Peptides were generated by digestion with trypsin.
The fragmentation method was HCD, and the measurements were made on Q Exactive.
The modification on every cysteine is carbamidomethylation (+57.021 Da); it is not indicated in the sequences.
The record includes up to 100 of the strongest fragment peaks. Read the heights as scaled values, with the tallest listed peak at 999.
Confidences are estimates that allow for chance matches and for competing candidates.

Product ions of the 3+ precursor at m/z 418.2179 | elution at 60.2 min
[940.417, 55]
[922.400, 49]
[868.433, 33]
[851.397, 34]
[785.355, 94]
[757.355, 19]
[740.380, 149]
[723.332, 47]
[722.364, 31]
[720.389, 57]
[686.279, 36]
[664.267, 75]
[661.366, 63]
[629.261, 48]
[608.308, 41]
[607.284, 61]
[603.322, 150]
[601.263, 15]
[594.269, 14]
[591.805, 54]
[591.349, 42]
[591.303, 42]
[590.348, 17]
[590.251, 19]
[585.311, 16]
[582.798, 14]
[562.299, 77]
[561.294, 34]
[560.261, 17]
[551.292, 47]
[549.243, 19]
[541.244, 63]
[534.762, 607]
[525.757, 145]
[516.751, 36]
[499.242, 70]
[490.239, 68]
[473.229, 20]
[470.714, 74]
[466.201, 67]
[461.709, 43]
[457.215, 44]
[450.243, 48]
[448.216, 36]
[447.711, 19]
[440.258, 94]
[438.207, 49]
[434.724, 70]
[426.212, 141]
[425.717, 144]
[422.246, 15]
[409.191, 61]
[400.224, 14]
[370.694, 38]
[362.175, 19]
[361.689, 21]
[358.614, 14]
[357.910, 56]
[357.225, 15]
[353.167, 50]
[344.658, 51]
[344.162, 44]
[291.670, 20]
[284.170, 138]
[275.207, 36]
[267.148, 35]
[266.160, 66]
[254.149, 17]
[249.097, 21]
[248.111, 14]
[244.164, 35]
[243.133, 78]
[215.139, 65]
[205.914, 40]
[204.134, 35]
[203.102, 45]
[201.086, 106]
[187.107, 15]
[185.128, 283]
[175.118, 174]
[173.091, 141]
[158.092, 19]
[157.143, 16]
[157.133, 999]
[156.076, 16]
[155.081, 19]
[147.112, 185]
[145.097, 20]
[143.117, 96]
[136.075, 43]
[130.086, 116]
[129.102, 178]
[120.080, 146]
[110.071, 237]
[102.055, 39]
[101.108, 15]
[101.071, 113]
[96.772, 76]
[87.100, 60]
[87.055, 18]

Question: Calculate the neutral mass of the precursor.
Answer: The value is 1251.632 Da, the product of (m/z − 1.00728) and 3.

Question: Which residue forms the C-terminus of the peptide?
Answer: Lysine, K.

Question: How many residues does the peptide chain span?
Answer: Its length is 11 residues.

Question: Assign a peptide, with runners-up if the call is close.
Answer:
1) ALAEQHYGVHK, probability 0.99

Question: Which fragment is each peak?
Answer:
147.112  y1 +K
284.170  y2 +H
440.258  y4 +GV
603.322  y5 +Y
740.380  y6 +H
370.694  y6²⁺
868.433  y7 +Q
434.724  y7²⁺
499.242  y8²⁺ +E
534.762  y9²⁺ +A
591.303  y10²⁺ +L
185.128  b2 +AL
129.102  y1-H2O
130.086  y1-NH3
266.160  y2-H2O
422.246  y4-H2O
426.212  y7-NH3²⁺
490.239  y8-H2O²⁺
525.757  y9-H2O²⁺
157.133  a2
173.091  AE-CO internal
201.086  AE internal
457.215  HYGV internal
466.201  AEQH internal
101.071  immonium Q
101.108  immonium K
102.055  immonium E
110.071  immonium H
136.075  immonium Y
591.805  y10²⁺ M+1

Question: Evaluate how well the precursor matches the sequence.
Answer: We calculate m/z 418.2193, so the error is -3.3 ppm.

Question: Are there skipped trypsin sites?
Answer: None.

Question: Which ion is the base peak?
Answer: The ion a2 accounts for m/z 157.133: the first 2 residues (AL), charge 1+, minus CO.

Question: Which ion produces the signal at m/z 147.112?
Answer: For m/z 147.112, the assignment is y1: the last residue (K), charge 1+.